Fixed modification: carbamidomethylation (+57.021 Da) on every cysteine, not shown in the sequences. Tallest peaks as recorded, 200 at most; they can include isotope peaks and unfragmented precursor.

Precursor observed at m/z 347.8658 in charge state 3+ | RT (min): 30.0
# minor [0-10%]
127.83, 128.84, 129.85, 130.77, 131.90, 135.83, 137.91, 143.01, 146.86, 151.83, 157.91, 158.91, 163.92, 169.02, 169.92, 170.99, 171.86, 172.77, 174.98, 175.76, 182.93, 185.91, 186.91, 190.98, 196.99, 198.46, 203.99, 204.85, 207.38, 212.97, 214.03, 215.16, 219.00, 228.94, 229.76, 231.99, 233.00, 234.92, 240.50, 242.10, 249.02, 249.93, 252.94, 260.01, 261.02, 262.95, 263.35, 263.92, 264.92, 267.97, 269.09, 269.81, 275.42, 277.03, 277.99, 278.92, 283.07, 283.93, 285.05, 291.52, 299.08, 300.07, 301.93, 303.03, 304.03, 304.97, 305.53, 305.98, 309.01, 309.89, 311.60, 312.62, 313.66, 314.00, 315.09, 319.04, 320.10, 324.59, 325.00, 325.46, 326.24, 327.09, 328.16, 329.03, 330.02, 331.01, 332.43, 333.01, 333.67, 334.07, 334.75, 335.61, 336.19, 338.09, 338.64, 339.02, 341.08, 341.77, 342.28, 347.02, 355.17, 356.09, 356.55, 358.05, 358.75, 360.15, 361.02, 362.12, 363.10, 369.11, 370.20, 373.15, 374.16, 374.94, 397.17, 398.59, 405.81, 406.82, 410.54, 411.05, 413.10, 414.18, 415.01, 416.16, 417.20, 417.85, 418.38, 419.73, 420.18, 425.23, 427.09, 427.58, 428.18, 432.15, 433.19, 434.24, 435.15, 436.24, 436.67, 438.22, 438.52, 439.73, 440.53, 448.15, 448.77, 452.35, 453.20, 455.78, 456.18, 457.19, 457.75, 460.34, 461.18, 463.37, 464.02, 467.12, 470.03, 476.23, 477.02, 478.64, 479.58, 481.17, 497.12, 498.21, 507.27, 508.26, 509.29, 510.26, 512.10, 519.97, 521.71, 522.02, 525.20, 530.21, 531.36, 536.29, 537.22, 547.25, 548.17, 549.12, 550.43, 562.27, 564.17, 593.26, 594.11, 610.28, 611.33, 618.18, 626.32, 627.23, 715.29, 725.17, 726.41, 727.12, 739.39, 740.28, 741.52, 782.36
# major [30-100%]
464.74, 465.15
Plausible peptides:
1) LGRPWEVGK	secure, 99%
Modifications: none | Precursor mass error: -1.1 ppm | Cleavages seen: 6 of 8 | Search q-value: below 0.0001 | Residues whose order the peaks leave open: R3-W5
Identified fragments: 464.74 = y8^2, 303.03 = y3, 370.20 = b6^2, 436.24 = y7^2, 305.53 = b5^2, 432.15 = y4, 419.73 = b7^2, 455.78 = y8-H2O^2, 203.99 = y2, 448.15 = b8^2, 433.19 = y4 iso1

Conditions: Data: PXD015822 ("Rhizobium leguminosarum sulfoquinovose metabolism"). Source species: Rhizobium cf. leguminosarum. Sample details: material: whole cell lysate; treatment: sulfoquinovose. Enzyme used for proteolysis: trypsin. The spectra come from LTQ Orbitrap Elite, and fragmentation was by CID. MS2 resolution: low (0.5 m/z tolerance).